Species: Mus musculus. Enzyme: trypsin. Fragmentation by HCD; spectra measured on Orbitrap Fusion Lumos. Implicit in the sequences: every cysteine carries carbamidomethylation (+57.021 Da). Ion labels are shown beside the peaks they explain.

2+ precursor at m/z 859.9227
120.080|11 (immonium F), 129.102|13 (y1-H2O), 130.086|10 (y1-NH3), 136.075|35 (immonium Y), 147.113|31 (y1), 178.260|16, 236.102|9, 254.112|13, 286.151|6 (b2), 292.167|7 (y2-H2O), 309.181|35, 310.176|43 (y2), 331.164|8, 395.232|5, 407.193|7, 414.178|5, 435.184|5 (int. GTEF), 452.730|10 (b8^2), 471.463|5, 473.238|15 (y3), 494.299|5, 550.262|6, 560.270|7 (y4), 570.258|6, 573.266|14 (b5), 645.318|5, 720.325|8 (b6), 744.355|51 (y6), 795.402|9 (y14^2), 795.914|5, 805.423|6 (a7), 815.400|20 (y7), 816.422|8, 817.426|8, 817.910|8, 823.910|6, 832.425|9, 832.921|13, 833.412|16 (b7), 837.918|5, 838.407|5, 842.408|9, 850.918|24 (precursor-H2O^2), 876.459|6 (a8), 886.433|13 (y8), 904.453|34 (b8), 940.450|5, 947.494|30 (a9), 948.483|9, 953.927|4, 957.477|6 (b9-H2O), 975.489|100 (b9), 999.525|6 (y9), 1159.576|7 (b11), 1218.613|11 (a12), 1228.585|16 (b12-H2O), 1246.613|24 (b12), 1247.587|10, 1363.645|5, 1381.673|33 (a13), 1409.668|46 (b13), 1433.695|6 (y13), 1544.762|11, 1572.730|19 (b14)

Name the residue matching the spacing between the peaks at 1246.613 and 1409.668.
The separation is 163.055, consistent with tyrosine (Y) at residue mass 163.063.

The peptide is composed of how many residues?
15 residues in total.

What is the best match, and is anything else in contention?
ERGTEFLAAPSSYYK - high

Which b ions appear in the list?
b2, b5, b6, b7, b8, b9, b11, b12, b13 and b14.

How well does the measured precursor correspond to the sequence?
theoretical_mz=859.9229; error=-0.2 ppm.